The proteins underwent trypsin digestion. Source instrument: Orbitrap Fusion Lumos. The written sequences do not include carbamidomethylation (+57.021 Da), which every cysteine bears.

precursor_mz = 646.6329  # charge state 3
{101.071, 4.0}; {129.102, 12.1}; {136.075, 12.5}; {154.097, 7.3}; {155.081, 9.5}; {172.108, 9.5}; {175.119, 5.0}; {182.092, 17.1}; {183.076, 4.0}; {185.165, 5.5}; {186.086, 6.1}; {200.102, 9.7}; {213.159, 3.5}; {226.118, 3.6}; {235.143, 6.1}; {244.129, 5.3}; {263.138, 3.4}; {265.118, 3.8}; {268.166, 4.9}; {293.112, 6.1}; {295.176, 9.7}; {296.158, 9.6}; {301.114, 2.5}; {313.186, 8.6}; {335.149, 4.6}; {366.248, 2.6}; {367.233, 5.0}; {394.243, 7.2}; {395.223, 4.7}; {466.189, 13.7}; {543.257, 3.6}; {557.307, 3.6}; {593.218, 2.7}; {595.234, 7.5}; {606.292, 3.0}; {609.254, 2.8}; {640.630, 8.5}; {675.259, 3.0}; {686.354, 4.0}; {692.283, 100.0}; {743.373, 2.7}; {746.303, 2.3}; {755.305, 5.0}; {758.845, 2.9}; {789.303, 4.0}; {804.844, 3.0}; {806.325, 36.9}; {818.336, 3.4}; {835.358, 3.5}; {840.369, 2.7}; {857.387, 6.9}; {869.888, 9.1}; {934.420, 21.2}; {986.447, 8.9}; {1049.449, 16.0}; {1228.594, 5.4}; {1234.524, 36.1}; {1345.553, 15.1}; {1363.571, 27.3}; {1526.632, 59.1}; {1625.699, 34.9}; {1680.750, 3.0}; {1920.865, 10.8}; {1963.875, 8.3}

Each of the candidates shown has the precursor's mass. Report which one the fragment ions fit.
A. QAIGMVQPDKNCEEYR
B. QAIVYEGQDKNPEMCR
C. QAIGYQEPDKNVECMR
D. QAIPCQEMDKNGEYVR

B - QAIVYEGQDKNPEMCR. Ion types: b and y; matched: 5 for A, 15 for B, 7 for C and 5 for D.

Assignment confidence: 99%
Peak annotations: {"y1": 175.119, "y2": 335.149, "y3": 466.189, "y4": 595.234, "y5": 692.283, "y6": 806.325, "y7": 934.420, "y8": 1049.449, "y10": 1234.524, "y11": 1363.571, "y12": 1526.632, "y13": 1625.699, "y14^2": 869.888, "b2": 200.102, "b3": 313.186, "y5-NH3": 675.259, "y6-NH3": 789.303, "y10-NH3^2": 609.254, "y11-H2O": 1345.553, "y12-NH3^2": 755.305, "y13-NH3^2": 804.844, "b2-H2O": 182.092, "b2-NH3": 183.076, "b3-H2O": 295.176, "b3-NH3": 296.158, "b4-H2O": 394.243, "b4-NH3": 395.223, "b5-H2O": 557.307, "b6-H2O": 686.354, "b7-H2O": 743.373, "b9-H2O": 986.447, "b11-H2O": 1228.594, "a1": 101.071, "a2": 172.108, "p-H2O^3": 640.630, "internal-IV-CO": 185.165, "internal-GQ": 186.086, "internal-IV": 213.159, "internal-VY-CO": 235.143, "internal-DK": 244.129, "internal-VY": 263.138, "internal-YE-CO": 265.118, "internal-YE": 293.112, "internal-GQD": 301.114, "Imm-Y": 136.075}